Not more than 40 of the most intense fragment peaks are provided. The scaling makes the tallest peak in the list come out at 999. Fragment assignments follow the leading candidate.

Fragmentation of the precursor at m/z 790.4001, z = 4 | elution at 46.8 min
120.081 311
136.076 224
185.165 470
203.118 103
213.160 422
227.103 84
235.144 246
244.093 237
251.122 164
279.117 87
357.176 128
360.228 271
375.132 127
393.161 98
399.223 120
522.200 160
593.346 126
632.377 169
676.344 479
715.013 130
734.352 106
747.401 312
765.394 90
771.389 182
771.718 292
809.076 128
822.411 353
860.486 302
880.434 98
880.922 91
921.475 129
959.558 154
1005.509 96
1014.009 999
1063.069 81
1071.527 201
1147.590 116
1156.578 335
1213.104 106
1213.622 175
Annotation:
m/z 120.081: imm. F
m/z 185.165: a(2)
m/z 213.160: b(2)
m/z 244.093: internal NE
m/z 251.122: internal FM-CO
m/z 279.117: internal FM
m/z 357.176: internal NEI
m/z 360.228: b(3)
m/z 375.132: internal MNE
m/z 393.161: internal FMN
m/z 399.223: internal IGLD
m/z 522.200: internal FMNE
m/z 632.377: y(5)
m/z 676.344: y(18)+++
m/z 734.352: b(6)
m/z 747.401: y(6)
m/z 771.389: y(21)+++
m/z 771.718: y(21)+++ isotope
m/z 809.076: y(22)+++
m/z 860.486: y(7)
m/z 880.434: y(15)++
m/z 959.558: y(8)
m/z 1005.509: y(18)-NH3++
m/z 1014.009: y(18)++
m/z 1071.527: y(19)++
m/z 1156.578: y(21)++
m/z 1213.104: y(22)++
Assignment: LVFMNEIGLDPGIDHMSAMQVIDSIREK
Confidence in the match: highly likely, 90%
Modifications: none; Order not fixed by the main ion series: L1-V2, M4-E6, G8-L9, P11-I13, D14-Q20, S24-K28

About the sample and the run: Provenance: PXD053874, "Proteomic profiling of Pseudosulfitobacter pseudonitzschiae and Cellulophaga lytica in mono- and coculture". Species listed for the study: Cellulophaga lytica and Pseudosulfitobacter pseudonitzschiae. Conditions of this sample: material: cells from agar colonies; medium: RMAR agar (1.2% agar). Protease for the digest: trypsin. Recorded with HCD fragmentation (instrument: Orbitrap Exploris 480).